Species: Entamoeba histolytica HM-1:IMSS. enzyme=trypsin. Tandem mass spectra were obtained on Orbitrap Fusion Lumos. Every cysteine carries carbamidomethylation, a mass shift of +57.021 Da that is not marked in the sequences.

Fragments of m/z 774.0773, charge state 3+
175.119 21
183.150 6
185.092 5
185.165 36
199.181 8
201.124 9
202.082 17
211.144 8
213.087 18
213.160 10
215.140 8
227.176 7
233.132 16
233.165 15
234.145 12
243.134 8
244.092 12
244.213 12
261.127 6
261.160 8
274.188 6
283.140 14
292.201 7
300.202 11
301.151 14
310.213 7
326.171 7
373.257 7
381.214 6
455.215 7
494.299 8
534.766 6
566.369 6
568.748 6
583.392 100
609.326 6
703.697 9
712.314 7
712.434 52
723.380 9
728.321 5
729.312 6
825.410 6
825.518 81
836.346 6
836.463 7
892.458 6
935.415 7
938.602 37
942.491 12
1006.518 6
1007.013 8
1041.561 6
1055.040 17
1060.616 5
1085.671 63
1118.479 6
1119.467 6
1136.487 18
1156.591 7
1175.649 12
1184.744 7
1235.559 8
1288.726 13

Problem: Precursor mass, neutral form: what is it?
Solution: Using (m/z − 1.00728) × 3, the mass is 2319.210 Da.

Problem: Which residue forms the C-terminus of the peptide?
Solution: Arginine, symbol R.

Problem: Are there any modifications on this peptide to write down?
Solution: No modifications to list.

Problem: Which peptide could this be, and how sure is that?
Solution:
1) NSVTDQTFNEVFILEPLVVR (prob. 99%)

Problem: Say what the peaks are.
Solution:
- 175.119: y1
- 274.188: y2
- 373.257: y3
- 583.392: y5
- 292.201: y5^2+
- 712.434: y6
- 825.518: y7
- 938.602: y8
- 1085.671: y9
- 1184.744: y10
- 202.082: b2
- 301.151: b3
- 1136.487: b10
- 1235.559: b11
- 566.369: y5-17
- 283.140: b3-18
- 728.321: b7-18
- 729.312: b7-17
- 1118.479: b10-18
- 1119.467: b10-17
- 183.150: int(PL-28)
- 185.165: int(LV-28)
- 199.181: int(IL-28)
- 201.124: int(VT)
- 211.144: int(PL)
- 213.160: int(LV)
- 215.140: int(LE-28)
- 227.176: int(IL)
- 233.165: int(FI-28)
- 243.134: int(LE)
- 244.092: int(DQ)
- 261.160: int(FI)
- 310.213: int(PLV)